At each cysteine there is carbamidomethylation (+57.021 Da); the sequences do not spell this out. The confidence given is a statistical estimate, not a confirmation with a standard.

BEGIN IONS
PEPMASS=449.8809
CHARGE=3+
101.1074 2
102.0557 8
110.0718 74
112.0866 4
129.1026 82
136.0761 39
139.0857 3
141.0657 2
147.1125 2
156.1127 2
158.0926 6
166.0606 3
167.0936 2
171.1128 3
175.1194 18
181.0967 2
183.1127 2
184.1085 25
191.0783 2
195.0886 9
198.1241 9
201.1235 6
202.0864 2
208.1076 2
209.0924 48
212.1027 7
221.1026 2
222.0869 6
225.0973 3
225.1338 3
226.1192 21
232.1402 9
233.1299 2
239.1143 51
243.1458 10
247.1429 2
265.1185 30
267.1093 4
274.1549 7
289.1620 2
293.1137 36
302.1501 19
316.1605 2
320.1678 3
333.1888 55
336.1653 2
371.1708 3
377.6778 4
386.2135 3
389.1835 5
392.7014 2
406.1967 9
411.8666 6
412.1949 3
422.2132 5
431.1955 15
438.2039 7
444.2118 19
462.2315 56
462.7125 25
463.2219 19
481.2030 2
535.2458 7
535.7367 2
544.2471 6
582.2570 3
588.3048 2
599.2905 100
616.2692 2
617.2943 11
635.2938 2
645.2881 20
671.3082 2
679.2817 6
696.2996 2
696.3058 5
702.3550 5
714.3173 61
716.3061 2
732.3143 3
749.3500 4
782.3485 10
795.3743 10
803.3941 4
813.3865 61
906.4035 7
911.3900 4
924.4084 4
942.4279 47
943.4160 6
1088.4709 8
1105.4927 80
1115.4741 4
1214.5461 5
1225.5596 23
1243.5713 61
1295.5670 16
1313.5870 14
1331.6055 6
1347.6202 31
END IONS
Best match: NKYEVDHETGR
Estimated confidence: 99%
Elemental formula: C56H86N18O21; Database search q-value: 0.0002; Neutral mass: 1346.621 Da; Residues the ladder does not order: none
Peak assignments: 101.11 (immonium K), 102.06 (immonium E), 110.07 (immonium H), 112.09 (immonium R-NH3), 136.08 (immonium Y), 158.09 (y1-NH3), 175.12 (y1), 225.13 (b2-H2O), 226.12 (b2-NH3), 232.14 (y2), 239.11 (HE-CO internal), 243.15 (b2), 265.12 (YE-CO internal), 267.11 (HE internal), 293.11 (YE internal), 316.16 (y3-NH3), 333.19 (y3), 389.18 (b3-NH3), 411.87 (y10+++), 462.23 (y4), 462.71 (y8-H2O++), 481.20 (EVDH internal), 544.25 (y9-H2O++), 599.29 (y5), 617.29 (y10++), 696.31 (y6-H2O), 714.32 (y6), 732.31 (b6-NH3), 749.35 (b6), 795.37 (y7-H2O), 813.39 (y7), 942.43 (y8), 1088.47 (y9-NH3), 1105.49 (y9)

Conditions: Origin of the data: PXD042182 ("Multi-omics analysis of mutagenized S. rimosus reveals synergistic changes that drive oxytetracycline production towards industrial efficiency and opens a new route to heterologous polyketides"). organism=Streptomyces rimosus subsp. rimosus. For digestion, trypsin was used. Mass spectrometer used: Q Exactive HF. Peaks come from MaxQuant's processed lists, in which most multiply charged fragments are given as 1+.